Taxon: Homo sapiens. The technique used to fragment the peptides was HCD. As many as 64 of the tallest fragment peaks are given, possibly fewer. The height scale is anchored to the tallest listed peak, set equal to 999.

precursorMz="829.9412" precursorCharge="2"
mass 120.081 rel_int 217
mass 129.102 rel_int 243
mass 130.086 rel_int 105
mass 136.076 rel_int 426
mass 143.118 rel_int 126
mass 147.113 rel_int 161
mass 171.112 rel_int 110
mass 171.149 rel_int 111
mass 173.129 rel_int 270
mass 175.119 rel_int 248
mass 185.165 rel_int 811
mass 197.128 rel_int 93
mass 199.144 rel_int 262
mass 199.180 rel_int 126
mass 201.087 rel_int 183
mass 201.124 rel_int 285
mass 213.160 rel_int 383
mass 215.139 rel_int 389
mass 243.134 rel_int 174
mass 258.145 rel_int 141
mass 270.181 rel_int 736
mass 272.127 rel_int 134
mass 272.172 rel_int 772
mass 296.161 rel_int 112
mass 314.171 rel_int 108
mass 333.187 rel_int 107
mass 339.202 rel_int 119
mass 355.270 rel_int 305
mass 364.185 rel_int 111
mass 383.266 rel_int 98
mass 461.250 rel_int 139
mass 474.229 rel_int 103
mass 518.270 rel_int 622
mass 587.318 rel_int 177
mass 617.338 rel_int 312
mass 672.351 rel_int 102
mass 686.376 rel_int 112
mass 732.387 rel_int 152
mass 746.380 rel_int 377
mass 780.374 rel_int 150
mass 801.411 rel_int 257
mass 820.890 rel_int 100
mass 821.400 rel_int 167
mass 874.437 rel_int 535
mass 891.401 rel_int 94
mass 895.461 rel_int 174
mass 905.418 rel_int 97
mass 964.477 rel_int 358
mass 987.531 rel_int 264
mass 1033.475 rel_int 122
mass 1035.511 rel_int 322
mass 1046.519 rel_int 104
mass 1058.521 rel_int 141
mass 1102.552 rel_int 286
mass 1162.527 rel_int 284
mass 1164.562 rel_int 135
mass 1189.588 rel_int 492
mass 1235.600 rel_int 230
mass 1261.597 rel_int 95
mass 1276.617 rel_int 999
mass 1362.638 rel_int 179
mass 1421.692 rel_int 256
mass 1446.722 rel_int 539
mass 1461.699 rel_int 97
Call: VIGLSSDLQQ(+0.98)VGGASAR
Estimated confidence: near certain
PTMs: deamidation on Q10
Chemical formula: C69H119N21O26
Error: +2.6 ppm
From protein: Eukaryotic translation initiation factor 3 subunit F (EIF3F, O00303)
Location: 262-278
Organism: Homo sapiens
Observed mass: 1657.868 Da
What each peak is:
mass 120.081 rel_int 217 ann n/a
mass 129.102 rel_int 243 ann n/a
mass 130.086 rel_int 105 ann n/a
mass 136.076 rel_int 426 ann n/a
mass 143.118 rel_int 126 ann int IG-CO
mass 147.113 rel_int 161 ann n/a
mass 171.112 rel_int 110 ann int IG
mass 171.149 rel_int 111 ann n/a
mass 173.129 rel_int 270 ann int LS-CO
mass 175.119 rel_int 248 ann y1
mass 185.165 rel_int 811 ann a2
mass 197.128 rel_int 93 ann n/a
mass 199.144 rel_int 262 ann n/a
mass 199.180 rel_int 126 ann n/a
mass 201.087 rel_int 183 ann n/a
mass 201.124 rel_int 285 ann int LS
mass 213.160 rel_int 383 ann b2
mass 215.139 rel_int 389 ann n/a
mass 243.134 rel_int 174 ann n/a
mass 258.145 rel_int 141 ann int GLS
mass 270.181 rel_int 736 ann b3
mass 272.127 rel_int 134 ann n/a
mass 272.172 rel_int 772 ann n/a
mass 296.161 rel_int 112 ann n/a
mass 314.171 rel_int 108 ann n/a
mass 333.187 rel_int 107 ann y3
mass 339.202 rel_int 119 ann n/a
mass 355.270 rel_int 305 ann a4
mass 364.185 rel_int 111 ann n/a
mass 383.266 rel_int 98 ann b4
mass 461.250 rel_int 139 ann y5
mass 474.229 rel_int 103 ann n/a
mass 518.270 rel_int 622 ann y6
mass 587.318 rel_int 177 ann n/a
mass 617.338 rel_int 312 ann y7
mass 672.351 rel_int 102 ann n/a
mass 686.376 rel_int 112 ann n/a
mass 732.387 rel_int 152 ann n/a
mass 746.380 rel_int 377 ann y8
mass 780.374 rel_int 150 ann n/a
mass 801.411 rel_int 257 ann n/a
mass 820.890 rel_int 100 ann n/a
mass 821.400 rel_int 167 ann n/a
mass 874.437 rel_int 535 ann y9
mass 891.401 rel_int 94 ann n/a
mass 895.461 rel_int 174 ann n/a
mass 905.418 rel_int 97 ann n/a
mass 964.477 rel_int 358 ann n/a
mass 987.531 rel_int 264 ann y10
mass 1033.475 rel_int 122 ann n/a
mass 1035.511 rel_int 322 ann n/a
mass 1046.519 rel_int 104 ann n/a
mass 1058.521 rel_int 141 ann n/a
mass 1102.552 rel_int 286 ann y11
mass 1162.527 rel_int 284 ann n/a
mass 1164.562 rel_int 135 ann n/a
mass 1189.588 rel_int 492 ann y12
mass 1235.600 rel_int 230 ann n/a
mass 1261.597 rel_int 95 ann n/a
mass 1276.617 rel_int 999 ann y13
mass 1362.638 rel_int 179 ann n/a
mass 1421.692 rel_int 256 ann n/a
mass 1446.722 rel_int 539 ann y15
mass 1461.699 rel_int 97 ann n/a